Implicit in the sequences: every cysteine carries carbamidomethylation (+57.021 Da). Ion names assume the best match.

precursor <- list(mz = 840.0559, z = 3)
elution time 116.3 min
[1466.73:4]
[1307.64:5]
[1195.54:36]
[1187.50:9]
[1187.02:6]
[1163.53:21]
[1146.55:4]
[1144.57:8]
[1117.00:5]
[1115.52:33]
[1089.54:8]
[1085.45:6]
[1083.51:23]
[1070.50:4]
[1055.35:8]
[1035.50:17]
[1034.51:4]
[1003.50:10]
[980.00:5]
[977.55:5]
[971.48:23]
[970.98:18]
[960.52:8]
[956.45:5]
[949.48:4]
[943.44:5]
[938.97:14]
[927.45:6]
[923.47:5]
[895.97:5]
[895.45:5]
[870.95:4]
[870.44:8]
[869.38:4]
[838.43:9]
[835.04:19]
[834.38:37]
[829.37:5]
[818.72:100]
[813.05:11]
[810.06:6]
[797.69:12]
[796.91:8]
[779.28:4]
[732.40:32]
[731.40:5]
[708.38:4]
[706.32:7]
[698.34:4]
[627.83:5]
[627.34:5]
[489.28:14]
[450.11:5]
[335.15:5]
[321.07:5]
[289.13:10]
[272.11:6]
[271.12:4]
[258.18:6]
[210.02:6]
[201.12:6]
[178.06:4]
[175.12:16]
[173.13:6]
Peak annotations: 175.12 y1 +R, 258.18 y4(2+) +ALR, 977.55 y8, 489.28 y8(2+), 627.34 y10(2+) +FE, 732.40 y12(2+) +PL, 796.91 y13(2+) +E, 870.44 y14(2+) +M(ox), 927.45 y15(2+) +N, 970.98 y16(2+) +S, 1035.50 y17(2+) +E, 1115.52 y18(2+) +C, 1195.54 y19(2+) +C, 289.13 b2 +KC, 779.28 b6, 1055.35 b8 +M(ox)E, 960.52 y8-17, 938.97 y16-64(2+), 1003.50 y17-64(2+), 1083.51 y18-64(2+), 1187.02 y19-17(2+), 271.12 b2-18, 272.11 b2-17, 1085.45 b18-18(2+), 1163.53 b19-18(2+), 818.72 precursor-64(3+), 834.38 precursor-17(3+), 321.07 internal CC, 450.11 internal CCE, 971.48 y16(2+) iso1
Possible peptides: {"KCCESNM(ox)EPLFEGYIEALRR": "99%"}
Modifications: oxidation on M7 | Monoisotopic mass: 2517.1451 Da | Precursor error: +0.3 ppm | Matched intensity: 70% | Bonds covered: 12 of 19 | Precursor neutral mass: 2517.146 Da | Order taken from the database: P9-L10, F11-E12, G13-E16, A17-R19

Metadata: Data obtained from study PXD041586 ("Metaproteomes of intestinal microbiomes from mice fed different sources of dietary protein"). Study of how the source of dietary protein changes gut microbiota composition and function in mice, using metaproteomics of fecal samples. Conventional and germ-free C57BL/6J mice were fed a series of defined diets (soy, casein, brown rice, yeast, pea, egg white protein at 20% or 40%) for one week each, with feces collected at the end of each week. The sample: strain: C57BL/6J; material: feces; treatment: 20% casein protein diet. Peptides were generated by digestion with trypsin. The peptide ions were fragmented by HCD; the mass spectrometer was Q Exactive HF.